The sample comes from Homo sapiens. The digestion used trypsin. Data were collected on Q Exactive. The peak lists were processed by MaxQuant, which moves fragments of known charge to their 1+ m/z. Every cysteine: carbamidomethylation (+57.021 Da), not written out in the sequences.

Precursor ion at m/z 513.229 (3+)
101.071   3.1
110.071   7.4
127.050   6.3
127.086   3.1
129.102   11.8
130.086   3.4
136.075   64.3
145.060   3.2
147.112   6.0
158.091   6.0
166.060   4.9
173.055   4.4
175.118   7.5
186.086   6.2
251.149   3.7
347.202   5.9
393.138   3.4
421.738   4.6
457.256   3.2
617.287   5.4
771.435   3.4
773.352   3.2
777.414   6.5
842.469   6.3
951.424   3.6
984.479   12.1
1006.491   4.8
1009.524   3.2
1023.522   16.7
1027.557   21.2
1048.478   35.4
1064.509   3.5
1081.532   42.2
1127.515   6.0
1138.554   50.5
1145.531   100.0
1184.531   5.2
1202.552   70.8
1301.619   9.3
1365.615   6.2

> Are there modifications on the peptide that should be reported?
Yes, the following: oxidation on M10.

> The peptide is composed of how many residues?
Residue count: 14.

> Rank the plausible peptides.
GDYGPPGREM(ox)DTAR
Est. probability: 0.99

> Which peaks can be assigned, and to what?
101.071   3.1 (none)
110.071   7.4 (none)
127.050   6.3 (none)
127.086   3.1 (none)
129.102   11.8 (none)
130.086   3.4 (none)
136.075   64.3 (imm. Y)
145.060   3.2 (a2)
147.112   6.0 (none)
158.091   6.0 (y1-NH3)
166.060   4.9 (none)
173.055   4.4 (b2)
175.118   7.5 (y1)
186.086   6.2 (none)
251.149   3.7 (none)
347.202   5.9 (y3)
393.138   3.4 (b4)
421.738   4.6 (none)
457.256   3.2 (none)
617.287   5.4 (none)
771.435   3.4 (none)
773.352   3.2 (none)
777.414   6.5 (none)
842.469   6.3 (none)
951.424   3.6 (y8)
984.479   12.1 (y9-CH4SO)
1006.491   4.8 (none)
1009.524   3.2 (none)
1023.522   16.7 (none)
1027.557   21.2 (none)
1048.478   35.4 (y9)
1064.509   3.5 (none)
1081.532   42.2 (y10-CH4SO)
1127.515   6.0 (y10-H2O)
1138.554   50.5 (y11-CH4SO)
1145.531   100.0 (y10)
1184.531   5.2 (y11-H2O)
1202.552   70.8 (y11)
1301.619   9.3 (y12-CH4SO)
1365.615   6.2 (y12)

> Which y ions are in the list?
y1, y3, y8, y9, y10, y11 and y12.

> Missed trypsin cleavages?
The peptide has 1, after R8.

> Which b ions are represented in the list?
b2 and b4.